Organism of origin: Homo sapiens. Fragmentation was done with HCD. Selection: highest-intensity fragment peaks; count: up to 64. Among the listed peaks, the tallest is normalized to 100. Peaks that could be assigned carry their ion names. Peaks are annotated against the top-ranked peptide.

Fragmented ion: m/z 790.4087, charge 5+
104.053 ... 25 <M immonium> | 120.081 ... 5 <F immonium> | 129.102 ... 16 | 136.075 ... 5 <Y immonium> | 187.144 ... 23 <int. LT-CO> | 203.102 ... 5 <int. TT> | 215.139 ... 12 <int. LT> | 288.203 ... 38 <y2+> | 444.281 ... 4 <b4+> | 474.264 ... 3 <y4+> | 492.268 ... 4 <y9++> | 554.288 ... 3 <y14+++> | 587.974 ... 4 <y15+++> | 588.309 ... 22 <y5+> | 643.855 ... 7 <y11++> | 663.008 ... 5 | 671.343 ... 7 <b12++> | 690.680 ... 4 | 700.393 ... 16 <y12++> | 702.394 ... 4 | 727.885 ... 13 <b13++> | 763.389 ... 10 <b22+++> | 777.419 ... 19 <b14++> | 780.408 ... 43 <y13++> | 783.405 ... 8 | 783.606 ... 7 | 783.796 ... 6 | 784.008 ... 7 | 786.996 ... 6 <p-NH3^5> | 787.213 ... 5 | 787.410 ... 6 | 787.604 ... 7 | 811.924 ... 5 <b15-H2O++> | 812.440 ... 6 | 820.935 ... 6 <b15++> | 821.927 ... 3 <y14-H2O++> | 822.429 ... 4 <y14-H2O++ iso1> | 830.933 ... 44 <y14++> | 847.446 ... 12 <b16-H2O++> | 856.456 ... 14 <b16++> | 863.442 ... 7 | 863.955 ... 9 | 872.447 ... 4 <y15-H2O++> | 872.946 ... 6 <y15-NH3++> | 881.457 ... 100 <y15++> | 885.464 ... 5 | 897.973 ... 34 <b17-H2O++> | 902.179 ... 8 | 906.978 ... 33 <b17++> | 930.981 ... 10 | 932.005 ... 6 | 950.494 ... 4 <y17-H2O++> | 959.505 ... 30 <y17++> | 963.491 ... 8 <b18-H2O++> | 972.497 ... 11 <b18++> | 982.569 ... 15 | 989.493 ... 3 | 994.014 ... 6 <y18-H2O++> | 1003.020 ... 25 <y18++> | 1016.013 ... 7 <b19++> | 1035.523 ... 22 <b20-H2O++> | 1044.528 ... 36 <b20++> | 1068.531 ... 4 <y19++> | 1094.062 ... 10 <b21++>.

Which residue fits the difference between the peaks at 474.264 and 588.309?
The interval measures 114.045 and matches asparagine (N), residue mass 114.043.

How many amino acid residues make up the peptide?
It contains 36 residues.

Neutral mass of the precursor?
3947.007 Da; that is (m/z − 1.00728) times 5.

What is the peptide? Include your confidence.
{"KLTTPTYGDLNHLVSATMSGVTTC[Carbamidomethyl]LRFPGQLNADLR": "99%"}

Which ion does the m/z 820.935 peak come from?
m/z 820.935 represents b15++, namely the first 15 residues (KLTTPTYGDLNHLVS), charge 2+.

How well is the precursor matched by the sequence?
Referenced to the computed m/z of 790.4079, the error is +1.0 ppm.

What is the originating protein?
Tubulin beta-4A chain (TUBB4A, P04350), residues 216 to 251; the same sequence is also encoded elsewhere (other genes: 4).

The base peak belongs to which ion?
You are looking at y15++ at m/z 881.457, which corresponds to the last 15 residues (TTCLRFPGQLNADLR), charge 2+.